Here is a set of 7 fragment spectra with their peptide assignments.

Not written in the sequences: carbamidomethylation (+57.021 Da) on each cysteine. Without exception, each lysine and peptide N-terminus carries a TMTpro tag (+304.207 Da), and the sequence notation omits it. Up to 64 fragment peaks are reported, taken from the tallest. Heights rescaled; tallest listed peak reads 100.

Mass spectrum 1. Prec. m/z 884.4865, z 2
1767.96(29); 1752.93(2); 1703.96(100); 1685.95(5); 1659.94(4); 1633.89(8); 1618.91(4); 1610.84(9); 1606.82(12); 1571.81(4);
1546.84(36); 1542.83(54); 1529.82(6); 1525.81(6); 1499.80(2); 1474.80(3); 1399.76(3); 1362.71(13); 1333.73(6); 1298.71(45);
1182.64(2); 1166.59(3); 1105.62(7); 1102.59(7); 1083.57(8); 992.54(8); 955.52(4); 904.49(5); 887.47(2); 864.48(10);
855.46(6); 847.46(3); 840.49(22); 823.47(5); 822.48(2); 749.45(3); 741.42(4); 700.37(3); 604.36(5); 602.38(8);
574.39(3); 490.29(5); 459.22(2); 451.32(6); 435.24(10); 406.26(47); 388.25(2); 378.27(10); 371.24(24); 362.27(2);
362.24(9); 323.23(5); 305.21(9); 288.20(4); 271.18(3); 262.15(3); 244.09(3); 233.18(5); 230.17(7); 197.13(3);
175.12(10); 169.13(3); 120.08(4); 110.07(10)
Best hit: TPVFDQIIDM[Oxidation]LR
Confidence: 0.99
Modifications: oxidation on M10 | Elemental formula: C73[13C]7H131N17[15N]2O23S | Monoisotopic mass: 1766.9561 Da | Share of listed intensity explained: 46% | Cleavages seen: 9 of 11 | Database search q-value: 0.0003
Marked peaks:
1767.96(29) prec; 1752.93(2) unknown; 1703.96(100) unknown; 1685.95(5) unknown; 1659.94(4) unknown; 1633.89(8) unknown; 1618.91(4) unknown; 1610.84(9) unknown; 1606.82(12) unknown; 1571.81(4) unknown;
1546.84(36) unknown; 1542.83(54) unknown; 1529.82(6) unknown; 1525.81(6) unknown; 1499.80(2) unknown; 1474.80(3) unknown; 1399.76(3) unknown; 1362.71(13) y11; 1333.73(6) b9; 1298.71(45) y11-CH4SO;
1182.64(2) unknown; 1166.59(3) y9; 1105.62(7) b7; 1102.59(7) y9-CH4SO; 1083.57(8) unknown; 992.54(8) b6; 955.52(4) y8-CH4SO; 904.49(5) y7; 887.47(2) y7-NH3; 864.48(10) b5;
855.46(6) unknown; 847.46(3) unknown; 840.49(22) y7-CH4SO; 823.47(5) unknown; 822.48(2) unknown; 749.45(3) b4; 741.42(4) unknown; 700.37(3) PVFDQI internal; 604.36(5) unknown; 602.38(8) b3;
574.39(3) a3; 490.29(5) unknown; 459.22(2) PVFD internal; 451.32(6) unknown; 435.24(10) y3; 406.26(47) b1; 388.25(2) unknown; 378.27(10) a1; 371.24(24) y3-CH4SO; 362.27(2) unknown;
362.24(9) unknown; 323.23(5) unknown; 305.21(9) tag ion; 288.20(4) y2; 271.18(3) y2-NH3; 262.15(3) unknown; 244.09(3) unknown; 233.18(5) unknown; 230.17(7) unknown; 197.13(3) unknown;
175.12(10) y1; 169.13(3) unknown; 120.08(4) immonium F; 110.07(10) unknown

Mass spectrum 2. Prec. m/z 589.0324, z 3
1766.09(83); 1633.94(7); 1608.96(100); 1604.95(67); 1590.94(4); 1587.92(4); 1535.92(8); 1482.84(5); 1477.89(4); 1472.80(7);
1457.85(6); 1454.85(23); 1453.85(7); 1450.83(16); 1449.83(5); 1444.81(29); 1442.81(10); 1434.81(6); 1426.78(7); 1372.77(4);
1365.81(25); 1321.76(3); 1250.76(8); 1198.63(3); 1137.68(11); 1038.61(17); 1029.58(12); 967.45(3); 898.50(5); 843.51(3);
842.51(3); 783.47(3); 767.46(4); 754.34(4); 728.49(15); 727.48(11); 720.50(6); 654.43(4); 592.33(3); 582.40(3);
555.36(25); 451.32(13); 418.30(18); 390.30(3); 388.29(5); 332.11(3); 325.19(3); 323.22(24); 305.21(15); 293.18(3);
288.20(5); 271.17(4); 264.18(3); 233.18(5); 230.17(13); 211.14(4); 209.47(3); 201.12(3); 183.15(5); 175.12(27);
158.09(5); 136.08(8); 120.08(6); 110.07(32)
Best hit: KGEDVLNIIR
Confidence: 0.90
Modifications: only the fixed ones | Elemental formula: C66[13C]14H139N17[15N]4O22 | Monoisotopic mass: 1764.0755 Da | Share of listed intensity explained: 14% | Cleavages seen: 6 of 9 | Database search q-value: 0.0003
Marked peaks:
1766.09(83) unknown; 1633.94(7) unknown; 1608.96(100) unknown; 1604.95(67) unknown; 1590.94(4) unknown; 1587.92(4) unknown; 1535.92(8) unknown; 1482.84(5) unknown; 1477.89(4) b8; 1472.80(7) unknown;
1457.85(6) unknown; 1454.85(23) unknown; 1453.85(7) unknown; 1450.83(16) unknown; 1449.83(5) unknown; 1444.81(29) unknown; 1442.81(10) unknown; 1434.81(6) unknown; 1426.78(7) unknown; 1372.77(4) unknown;
1365.81(25) unknown; 1321.76(3) unknown; 1250.76(8) b6; 1198.63(3) unknown; 1137.68(11) b5; 1038.61(17) b4; 1029.58(12) unknown; 967.45(3) unknown; 898.50(5) unknown; 843.51(3) y7 isotope;
842.51(3) y7; 783.47(3) unknown; 767.46(4) unknown; 754.34(4) unknown; 728.49(15) unknown; 727.48(11) y6; 720.50(6) unknown; 654.43(4) unknown; 592.33(3) unknown; 582.40(3) unknown;
555.36(25) unknown; 451.32(13) unknown; 418.30(18) unknown; 390.30(3) unknown; 388.29(5) unknown; 332.11(3) unknown; 325.19(3) unknown; 323.22(24) unknown; 305.21(15) tag ion; 293.18(3) unknown;
288.20(5) y2; 271.17(4) y2-NH3; 264.18(3) unknown; 233.18(5) unknown; 230.17(13) unknown; 211.14(4) unknown; 209.47(3) unknown; 201.12(3) unknown; 183.15(5) unknown; 175.12(27) y1;
158.09(5) y1-NH3; 136.08(8) unknown; 120.08(6) unknown; 110.07(32) unknown

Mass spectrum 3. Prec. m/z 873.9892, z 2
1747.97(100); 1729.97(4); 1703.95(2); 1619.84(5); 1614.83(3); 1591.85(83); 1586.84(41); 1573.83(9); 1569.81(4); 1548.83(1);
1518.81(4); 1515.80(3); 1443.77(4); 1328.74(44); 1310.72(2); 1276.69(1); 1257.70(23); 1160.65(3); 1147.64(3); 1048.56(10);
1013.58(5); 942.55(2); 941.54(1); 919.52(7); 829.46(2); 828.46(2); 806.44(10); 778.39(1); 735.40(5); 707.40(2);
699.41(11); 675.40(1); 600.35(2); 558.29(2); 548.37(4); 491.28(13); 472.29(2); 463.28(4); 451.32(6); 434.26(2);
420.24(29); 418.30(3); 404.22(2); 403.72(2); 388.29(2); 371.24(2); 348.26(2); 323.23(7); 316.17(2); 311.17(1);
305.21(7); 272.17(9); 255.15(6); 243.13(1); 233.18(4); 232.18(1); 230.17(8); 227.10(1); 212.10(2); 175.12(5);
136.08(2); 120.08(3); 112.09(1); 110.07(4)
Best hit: DAPFALEVQTVPR
Confidence: 0.99
Modifications: only the fixed ones | Elemental formula: C73[13C]7H128N18[15N]2O23 | Monoisotopic mass: 1745.9637 Da | Share of listed intensity explained: 26% | Cleavages seen: 11 of 12 | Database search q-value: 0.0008
Marked peaks:
1747.97(100) unknown; 1729.97(4) unknown; 1703.95(2) unknown; 1619.84(5) unknown; 1614.83(3) unknown; 1591.85(83) unknown; 1586.84(41) unknown; 1573.83(9) unknown; 1569.81(4) unknown; 1548.83(1) unknown;
1518.81(4) unknown; 1515.80(3) unknown; 1443.77(4) unknown; 1328.74(44) unknown; 1310.72(2) y12-NH3; 1276.69(1) unknown; 1257.70(23) unknown; 1160.65(3) unknown; 1147.64(3) b8; 1048.56(10) b7;
1013.58(5) unknown; 942.55(2) unknown; 941.54(1) y8; 919.52(7) b6; 829.46(2) unknown; 828.46(2) y7; 806.44(10) b5; 778.39(1) unknown; 735.40(5) b4; 707.40(2) a4;
699.41(11) y6; 675.40(1) unknown; 600.35(2) y5; 558.29(2) PFALE internal; 548.37(4) unknown; 491.28(13) b2; 472.29(2) y4; 463.28(4) a2; 451.32(6) unknown; 434.26(2) unknown;
420.24(29) b1; 418.30(3) unknown; 404.22(2) unknown; 403.72(2) unknown; 388.29(2) unknown; 371.24(2) y3; 348.26(2) unknown; 323.23(7) unknown; 316.17(2) APF internal; 311.17(1) unknown;
305.21(7) tag ion; 272.17(9) y2; 255.15(6) y2-NH3; 243.13(1) unknown; 233.18(4) unknown; 232.18(1) unknown; 230.17(8) unknown; 227.10(1) unknown; 212.10(2) unknown; 175.12(5) y1;
136.08(2) unknown; 120.08(3) immonium F; 112.09(1) immonium R-NH3; 110.07(4) unknown

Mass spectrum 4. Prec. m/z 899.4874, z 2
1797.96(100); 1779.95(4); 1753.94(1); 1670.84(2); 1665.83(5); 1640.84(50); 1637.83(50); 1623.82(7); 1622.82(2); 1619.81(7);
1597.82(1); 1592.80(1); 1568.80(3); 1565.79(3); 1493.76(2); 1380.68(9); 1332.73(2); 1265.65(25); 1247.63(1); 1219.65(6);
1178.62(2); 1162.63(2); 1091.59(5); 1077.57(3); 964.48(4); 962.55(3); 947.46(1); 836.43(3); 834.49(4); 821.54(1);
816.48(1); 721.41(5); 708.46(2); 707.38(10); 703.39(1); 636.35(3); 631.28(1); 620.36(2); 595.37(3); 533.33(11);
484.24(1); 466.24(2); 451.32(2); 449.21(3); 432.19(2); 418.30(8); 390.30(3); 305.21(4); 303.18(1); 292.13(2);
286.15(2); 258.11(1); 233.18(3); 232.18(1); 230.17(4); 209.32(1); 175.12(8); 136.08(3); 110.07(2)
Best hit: LDSTIQEAGIYQR
Confidence: 0.99
Modifications: only the fixed ones | Elemental formula: C72[13C]7H129N19[15N]2O26 | Monoisotopic mass: 1796.9593 Da | Share of listed intensity explained: 59% | Cleavages seen: 12 of 12 | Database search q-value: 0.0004
Marked peaks:
1797.96(100) prec; 1779.95(4) unknown; 1753.94(1) unknown; 1670.84(2) unknown; 1665.83(5) unknown; 1640.84(50) unknown; 1637.83(50) unknown; 1623.82(7) unknown; 1622.82(2) unknown; 1619.81(7) unknown;
1597.82(1) unknown; 1592.80(1) unknown; 1568.80(3) unknown; 1565.79(3) unknown; 1493.76(2) unknown; 1380.68(9) y12; 1332.73(2) b10; 1265.65(25) y11; 1247.63(1) y11-H2O; 1219.65(6) b9;
1178.62(2) y10; 1162.63(2) b8; 1091.59(5) b7; 1077.57(3) y9; 964.48(4) y8; 962.55(3) b6; 947.46(1) y8-NH3; 836.43(3) y7; 834.49(4) b5; 821.54(1) unknown;
816.48(1) b5-H2O; 721.41(5) b4; 708.46(2) unknown; 707.38(10) y6; 703.39(1) b4-H2O; 636.35(3) y5; 631.28(1) unknown; 620.36(2) b3; 595.37(3) unknown; 533.33(11) b2;
484.24(1) unknown; 466.24(2) y3; 451.32(2) unknown; 449.21(3) y3-NH3; 432.19(2) unknown; 418.30(8) b1; 390.30(3) a1; 305.21(4) tag ion; 303.18(1) y2; 292.13(2) unknown;
286.15(2) y2-NH3; 258.11(1) EAG internal; 233.18(3) unknown; 232.18(1) unknown; 230.17(4) unknown; 209.32(1) unknown; 175.12(8) y1; 136.08(3) immonium Y; 110.07(2) unknown

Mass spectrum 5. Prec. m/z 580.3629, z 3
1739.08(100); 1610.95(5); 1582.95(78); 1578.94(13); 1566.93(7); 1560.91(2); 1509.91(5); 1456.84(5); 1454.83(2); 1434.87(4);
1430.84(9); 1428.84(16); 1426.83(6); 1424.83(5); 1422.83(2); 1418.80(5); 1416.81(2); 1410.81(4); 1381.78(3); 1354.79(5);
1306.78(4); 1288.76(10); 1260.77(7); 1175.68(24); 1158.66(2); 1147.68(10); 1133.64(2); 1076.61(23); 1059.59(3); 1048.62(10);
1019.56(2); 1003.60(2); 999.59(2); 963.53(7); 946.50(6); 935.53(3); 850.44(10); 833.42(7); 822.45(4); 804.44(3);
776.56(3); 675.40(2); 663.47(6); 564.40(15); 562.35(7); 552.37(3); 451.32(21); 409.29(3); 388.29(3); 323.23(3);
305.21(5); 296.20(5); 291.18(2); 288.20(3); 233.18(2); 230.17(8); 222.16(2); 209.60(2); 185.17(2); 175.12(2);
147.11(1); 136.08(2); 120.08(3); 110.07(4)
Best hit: MREELLVIK
Confidence: 0.99
Modifications: only the fixed ones | Elemental formula: C66[13C]14H141N15[15N]4O20S | Monoisotopic mass: 1738.0672 Da | Share of listed intensity explained: 53% | Cleavages seen: 5 of 8 | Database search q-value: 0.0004
Marked peaks:
1739.08(100) prec; 1610.95(5) unknown; 1582.95(78) unknown; 1578.94(13) unknown; 1566.93(7) unknown; 1560.91(2) unknown; 1509.91(5) unknown; 1456.84(5) unknown; 1454.83(2) unknown; 1434.87(4) unknown;
1430.84(9) unknown; 1428.84(16) unknown; 1426.83(6) unknown; 1424.83(5) unknown; 1422.83(2) unknown; 1418.80(5) unknown; 1416.81(2) unknown; 1410.81(4) unknown; 1381.78(3) unknown; 1354.79(5) unknown;
1306.78(4) unknown; 1288.76(10) b8; 1260.77(7) a8; 1175.68(24) b7; 1158.66(2) b7-NH3; 1147.68(10) a7; 1133.64(2) unknown; 1076.61(23) b6; 1059.59(3) b6-NH3; 1048.62(10) a6;
1019.56(2) unknown; 1003.60(2) unknown; 999.59(2) unknown; 963.53(7) b5; 946.50(6) b5-NH3; 935.53(3) a5; 850.44(10) b4; 833.42(7) b4-NH3; 822.45(4) a4; 804.44(3) unknown;
776.56(3) y4; 675.40(2) unknown; 663.47(6) y3; 564.40(15) y2; 562.35(7) unknown; 552.37(3) unknown; 451.32(21) y1; 409.29(3) unknown; 388.29(3) unknown; 323.23(3) unknown;
305.21(5) tag ion; 296.20(5) unknown; 291.18(2) unknown; 288.20(3) unknown; 233.18(2) unknown; 230.17(8) unknown; 222.16(2) unknown; 209.60(2) unknown; 185.17(2) unknown; 175.12(2) unknown;
147.11(1) unknown; 136.08(2) unknown; 120.08(3) unknown; 110.07(4) unknown

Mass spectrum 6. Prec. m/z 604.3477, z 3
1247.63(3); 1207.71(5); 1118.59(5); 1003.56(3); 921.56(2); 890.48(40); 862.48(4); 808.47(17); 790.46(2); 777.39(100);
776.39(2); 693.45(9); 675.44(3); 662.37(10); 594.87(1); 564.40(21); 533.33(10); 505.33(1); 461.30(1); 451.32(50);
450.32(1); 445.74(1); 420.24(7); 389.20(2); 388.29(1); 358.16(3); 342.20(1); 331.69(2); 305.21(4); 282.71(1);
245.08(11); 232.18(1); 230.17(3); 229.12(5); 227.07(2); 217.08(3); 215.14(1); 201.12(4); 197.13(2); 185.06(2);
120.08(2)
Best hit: DIEDIIDELK
Confidence: 0.99
Modifications: only the fixed ones | Elemental formula: C68[13C]14H137N13[15N]4O27 | Monoisotopic mass: 1810.0221 Da | Share of listed intensity explained: 92% | Cleavages seen: 9 of 9 | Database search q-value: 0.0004
Marked peaks:
1247.63(3) b8; 1207.71(5) unknown; 1118.59(5) b7; 1003.56(3) b6; 921.56(2) y5; 890.48(40) b5; 862.48(4) a5; 808.47(17) y4; 790.46(2) y4-H2O; 777.39(100) b4;
776.39(2) unknown; 693.45(9) y3; 675.44(3) y3-H2O; 662.37(10) b3; 594.87(1) unknown; 564.40(21) y2; 533.33(10) b2; 505.33(1) a2; 461.30(1) unknown; 451.32(50) y1;
450.32(1) unknown; 445.74(1) unknown; 420.24(7) b1; 389.20(2) unknown; 388.29(1) unknown; 358.16(3) IED internal; 342.20(1) DII internal; 331.69(2) unknown; 305.21(4) tag ion; 282.71(1) y2^2;
245.08(11) ED internal; 232.18(1) unknown; 230.17(3) unknown; 229.12(5) DI internal; 227.07(2) ED-H2O internal; 217.08(3) ED-CO internal; 215.14(1) unknown; 201.12(4) DI-CO internal; 197.13(2) unknown; 185.06(2) unknown;
120.08(2) unknown

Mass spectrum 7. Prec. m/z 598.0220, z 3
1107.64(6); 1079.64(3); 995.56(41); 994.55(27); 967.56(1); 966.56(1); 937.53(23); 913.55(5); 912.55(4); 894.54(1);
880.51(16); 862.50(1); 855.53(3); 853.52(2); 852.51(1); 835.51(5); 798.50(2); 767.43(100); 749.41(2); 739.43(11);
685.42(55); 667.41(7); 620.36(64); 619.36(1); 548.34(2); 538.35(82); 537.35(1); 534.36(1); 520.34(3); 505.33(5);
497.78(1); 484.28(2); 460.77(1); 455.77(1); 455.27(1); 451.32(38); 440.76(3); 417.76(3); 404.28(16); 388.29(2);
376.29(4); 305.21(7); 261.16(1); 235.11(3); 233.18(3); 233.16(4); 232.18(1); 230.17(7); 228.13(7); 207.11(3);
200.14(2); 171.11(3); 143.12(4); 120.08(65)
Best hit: VTDFIGGLFSK
Confidence: 0.99
Modifications: only the fixed ones | Elemental formula: C72[13C]14H136N14[15N]4O22 | Monoisotopic mass: 1791.0428 Da | Share of listed intensity explained: 87% | Cleavages seen: 10 of 10 | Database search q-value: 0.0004
Marked peaks:
1107.64(6) b8; 1079.64(3) a8; 995.56(41) unknown; 994.55(27) b7; 967.56(1) a7 isotope; 966.56(1) a7; 937.53(23) b6; 913.55(5) unknown; 912.55(4) y6; 894.54(1) y6-H2O;
880.51(16) b5; 862.50(1) b5-H2O; 855.53(3) y5; 853.52(2) a5 isotope; 852.51(1) a5; 835.51(5) unknown; 798.50(2) y4; 767.43(100) b4; 749.41(2) b4-H2O; 739.43(11) a4;
685.42(55) y3; 667.41(7) y3-H2O; 620.36(64) b3; 619.36(1) unknown; 548.34(2) unknown; 538.35(82) y2; 537.35(1) unknown; 534.36(1) unknown; 520.34(3) y2-H2O; 505.33(5) b2;
497.78(1) unknown; 484.28(2) unknown; 460.77(1) unknown; 455.77(1) unknown; 455.27(1) unknown; 451.32(38) y1; 440.76(3) unknown; 417.76(3) unknown; 404.28(16) b1; 388.29(2) unknown;
376.29(4) a1; 305.21(7) tag ion; 261.16(1) FI internal; 235.11(3) FS internal; 233.18(3) unknown; 233.16(4) FI-CO internal; 232.18(1) unknown; 230.17(7) unknown; 228.13(7) IGG internal; 207.11(3) FS-CO internal;
200.14(2) unknown; 171.11(3) IG internal; 143.12(4) IG-CO internal; 120.08(65) immonium F

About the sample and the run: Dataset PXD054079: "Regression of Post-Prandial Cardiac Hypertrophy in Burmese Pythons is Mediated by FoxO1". Species: Python bivittatus. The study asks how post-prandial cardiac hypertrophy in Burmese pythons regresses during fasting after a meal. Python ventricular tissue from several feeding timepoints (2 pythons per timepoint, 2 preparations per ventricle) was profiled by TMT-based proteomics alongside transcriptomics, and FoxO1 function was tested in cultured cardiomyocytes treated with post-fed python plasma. The peptides result from digestion with trypsin. The experiment used Q Exactive HF-X as its mass spectrometer. Processing: isotope clusters collapsed and converted to charge 1; other peaks left as measured.